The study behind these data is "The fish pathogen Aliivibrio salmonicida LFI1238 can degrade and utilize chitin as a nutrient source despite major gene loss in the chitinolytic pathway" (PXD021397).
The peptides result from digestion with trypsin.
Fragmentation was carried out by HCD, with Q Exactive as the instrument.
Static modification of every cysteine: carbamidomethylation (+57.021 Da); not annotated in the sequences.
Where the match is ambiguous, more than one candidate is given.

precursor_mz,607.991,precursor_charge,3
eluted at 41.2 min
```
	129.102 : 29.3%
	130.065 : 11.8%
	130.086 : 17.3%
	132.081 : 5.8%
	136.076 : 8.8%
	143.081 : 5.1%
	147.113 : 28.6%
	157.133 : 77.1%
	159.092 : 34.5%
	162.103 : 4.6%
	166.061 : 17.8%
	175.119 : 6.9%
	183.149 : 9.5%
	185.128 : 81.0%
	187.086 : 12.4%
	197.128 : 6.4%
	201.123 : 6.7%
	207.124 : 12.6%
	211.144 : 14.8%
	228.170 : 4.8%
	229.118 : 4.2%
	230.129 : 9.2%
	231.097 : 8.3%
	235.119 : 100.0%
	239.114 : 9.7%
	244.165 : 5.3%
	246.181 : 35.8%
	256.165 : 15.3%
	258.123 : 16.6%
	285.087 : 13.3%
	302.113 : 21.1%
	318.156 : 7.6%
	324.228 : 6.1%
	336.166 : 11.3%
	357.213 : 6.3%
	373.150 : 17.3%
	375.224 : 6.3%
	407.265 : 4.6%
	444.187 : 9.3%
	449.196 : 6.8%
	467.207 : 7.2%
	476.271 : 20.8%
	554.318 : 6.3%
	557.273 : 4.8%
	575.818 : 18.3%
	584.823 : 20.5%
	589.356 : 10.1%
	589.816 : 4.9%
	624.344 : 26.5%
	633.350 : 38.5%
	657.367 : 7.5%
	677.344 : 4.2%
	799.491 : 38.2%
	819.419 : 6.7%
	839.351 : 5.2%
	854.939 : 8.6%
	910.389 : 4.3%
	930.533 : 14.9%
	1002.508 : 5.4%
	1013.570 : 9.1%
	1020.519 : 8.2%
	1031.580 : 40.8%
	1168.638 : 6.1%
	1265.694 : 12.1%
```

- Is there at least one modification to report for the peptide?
  Nope.

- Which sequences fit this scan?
  * IAAWDPHTMPIITEVK: high, 99%

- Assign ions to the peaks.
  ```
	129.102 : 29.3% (y1-H2O)
	130.065 : 11.8% (unknown)
	130.086 : 17.3% (y1-NH3)
	132.081 : 5.8% (unknown)
	136.076 : 8.8% (unknown)
	143.081 : 5.1% (int AA)
	147.113 : 28.6% (y1)
	157.133 : 77.1% (a2)
	159.092 : 34.5% (immonium W)
	162.103 : 4.6% (unknown)
	166.061 : 17.8% (unknown)
	175.119 : 6.9% (unknown)
	183.149 : 9.5% (int PI-CO)
	185.128 : 81.0% (b2)
	187.086 : 12.4% (unknown)
	197.128 : 6.4% (unknown)
	201.123 : 6.7% (int EV-CO)
	207.124 : 12.6% (int PH-CO)
	211.144 : 14.8% (int PI)
	228.170 : 4.8% (a3)
	229.118 : 4.2% (int EV)
	230.129 : 9.2% (y4-NH3++)
	231.097 : 8.3% (int TE)
	235.119 : 100.0% (int PH)
	239.114 : 9.7% (int HT)
	244.165 : 5.3% (unknown)
	246.181 : 35.8% (y2)
	256.165 : 15.3% (b3)
	258.123 : 16.6% (int AW)
	285.087 : 13.3% (unknown)
	302.113 : 21.1% (int WD)
	318.156 : 7.6% (int PHT-H2O)
	324.228 : 6.1% (int PII)
	336.166 : 11.3% (int PHT)
	357.213 : 6.3% (y3-H2O)
	373.150 : 17.3% (int AWD)
	375.224 : 6.3% (y3)
	407.265 : 4.6% (unknown)
	444.187 : 9.3% (int AAWD)
	449.196 : 6.8% (unknown)
	467.207 : 7.2% (int PHTM)
	476.271 : 20.8% (y4)
	554.318 : 6.3% (int PIITE)
	557.273 : 4.8% (b5)
	575.818 : 18.3% (y10-H2O++)
	584.823 : 20.5% (y10++)
	589.356 : 10.1% (y5)
	589.816 : 4.9% (unknown)
	624.344 : 26.5% (y11-H2O++)
	633.350 : 38.5% (y11++)
	657.367 : 7.5% (unknown)
	677.344 : 4.2% (int PHTMPI)
	799.491 : 38.2% (y7)
	819.419 : 6.7% (y14++)
	839.351 : 5.2% (unknown)
	854.939 : 8.6% (y15++)
	910.389 : 4.3% (unknown)
	930.533 : 14.9% (y8)
	1002.508 : 5.4% (unknown)
	1013.570 : 9.1% (y9-H2O)
	1020.519 : 8.2% (unknown)
	1031.580 : 40.8% (y9)
	1168.638 : 6.1% (y10)
	1265.694 : 12.1% (y11)
```